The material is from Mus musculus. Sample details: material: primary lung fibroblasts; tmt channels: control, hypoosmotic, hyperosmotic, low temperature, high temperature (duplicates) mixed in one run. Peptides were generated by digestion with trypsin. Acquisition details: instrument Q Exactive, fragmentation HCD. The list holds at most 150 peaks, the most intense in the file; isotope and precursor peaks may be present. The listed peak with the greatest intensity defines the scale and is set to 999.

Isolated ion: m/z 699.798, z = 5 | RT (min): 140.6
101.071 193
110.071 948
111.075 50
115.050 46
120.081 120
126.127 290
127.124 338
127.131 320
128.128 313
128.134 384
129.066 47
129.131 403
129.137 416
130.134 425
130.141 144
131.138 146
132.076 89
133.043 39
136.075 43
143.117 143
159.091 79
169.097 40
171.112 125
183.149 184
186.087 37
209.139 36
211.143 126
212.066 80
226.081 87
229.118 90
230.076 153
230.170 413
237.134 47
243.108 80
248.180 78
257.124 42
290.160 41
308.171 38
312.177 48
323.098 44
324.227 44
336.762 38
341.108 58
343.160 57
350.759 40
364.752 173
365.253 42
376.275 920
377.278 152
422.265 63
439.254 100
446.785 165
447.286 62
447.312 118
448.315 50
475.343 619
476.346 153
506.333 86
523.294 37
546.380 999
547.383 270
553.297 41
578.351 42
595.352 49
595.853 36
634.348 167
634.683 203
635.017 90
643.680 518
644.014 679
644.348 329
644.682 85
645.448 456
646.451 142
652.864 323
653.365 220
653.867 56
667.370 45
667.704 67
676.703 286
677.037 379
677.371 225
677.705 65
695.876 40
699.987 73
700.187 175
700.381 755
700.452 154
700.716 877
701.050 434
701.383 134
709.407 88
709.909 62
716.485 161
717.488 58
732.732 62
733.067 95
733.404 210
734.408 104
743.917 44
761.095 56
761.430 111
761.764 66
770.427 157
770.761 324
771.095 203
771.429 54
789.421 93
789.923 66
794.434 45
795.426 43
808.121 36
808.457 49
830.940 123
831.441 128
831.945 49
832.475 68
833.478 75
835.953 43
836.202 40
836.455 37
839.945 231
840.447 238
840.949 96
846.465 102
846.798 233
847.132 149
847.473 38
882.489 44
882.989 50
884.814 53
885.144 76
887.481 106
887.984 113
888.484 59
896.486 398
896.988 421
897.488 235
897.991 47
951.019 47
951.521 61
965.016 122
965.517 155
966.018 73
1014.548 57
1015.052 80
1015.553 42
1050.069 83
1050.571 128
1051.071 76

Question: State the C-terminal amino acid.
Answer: K (lysine).

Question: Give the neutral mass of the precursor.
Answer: The m/z less the proton mass (1.00728), all multiplied by 5, is 3493.954 Da.

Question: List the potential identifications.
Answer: [TMT6plex]-ASFK[TMT6plex]PAEDLC[Carbamidomethyl]TLHVAPILDNQAVAVK[TMT6plex]
Assignment confidence: 0.99
Lower-ranked matches: none in contention

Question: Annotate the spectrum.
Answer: 101.071 imm Q | 110.071 imm H | 111.075 imm H 13C | 120.081 imm F | 126.127 reporter | 127.124 reporter | 127.131 reporter | 128.128 reporter | 128.134 reporter | 129.131 reporter | 129.137 reporter | 130.134 reporter | 130.141 reporter | 131.138 reporter | 133.043 imm C(cam) | 143.117 VA-CO internal | 169.097 PA internal | 171.112 VA internal | 183.149 PI-CO internal | 209.139 HV-CO internal | 211.143 PI internal | 229.118 DL internal | 230.076 DN internal | 230.170 cleaved tag | 237.134 HV internal | 243.108 NQ internal | 308.171 HVA internal | 324.227 PIL internal | 343.160 LDN internal | 376.275 y1 | 377.278 y1 13C | 439.254 PILD internal | 446.785 b4++ | 447.286 b4++ 13C | 475.343 y2 | 476.346 y2 13C | 546.380 y3 | 547.383 y3 13C | 553.297 PILDN internal | 595.352 b7++ | 595.853 b7++ 13C | 643.680 b13+++ | 644.014 b13+++ 13C | 644.348 b13+++ 13C2 | 644.682 b13+++ 13C3 | 645.448 y4 | 646.451 y4 13C | 652.864 b8++ | 653.365 b8++ 13C | 653.867 b8++ 13C2 | 676.703 b14+++ | 677.037 b14+++ 13C | 677.371 b14+++ 13C2 | 677.705 b14+++ 13C3 | 709.407 b9++ | 709.909 b9++ 13C | 716.485 y5 | 717.488 y5 13C | 732.732 b16+++ | 733.067 b16+++ 13C | 733.404 b16+++ 13C2 | 770.427 b17+++ | 770.761 b17+++ 13C | 771.095 b17+++ 13C2 | 771.429 b17+++ 13C3 | 789.421 b10++ | 789.923 b10++ 13C | 808.121 b18+++ | 808.457 b18+++ 13C | 830.940 b11-H2O++ | 831.441 b11-H2O++ 13C | 831.945 b11-H2O++ 13C2 | 839.945 b11++ | 840.447 b11++ 13C | 840.949 b11++ 13C2 | 846.465 b19+++ | 846.798 b19+++ 13C | 847.132 b19+++ 13C2 | 847.473 b19+++ 13C3 | 887.481 b12-H2O++ | 887.984 b12-H2O++ 13C | 888.484 b12-H2O++ 13C2 | 896.486 b12++ | 896.988 b12++ 13C | 897.488 b12++ 13C2 | 897.991 b12++ 13C3 | 965.016 b13++ | 965.517 b13++ 13C | 966.018 b13++ 13C2 | 1014.548 b14++ | 1015.052 b14++ 13C | 1015.553 b14++ 13C2 | 1050.069 b15++ | 1050.571 b15++ 13C | 1051.071 b15++ 13C2

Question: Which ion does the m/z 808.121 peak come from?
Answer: m/z 808.121 is b18+++: the first 18 residues (ASFKPAEDLCTLHVAPIL), charge 3+.

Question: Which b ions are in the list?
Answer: b4, b7, b8, b9, b10, b11, b12, b13, b14, b15, b16, b17, b18 and b19.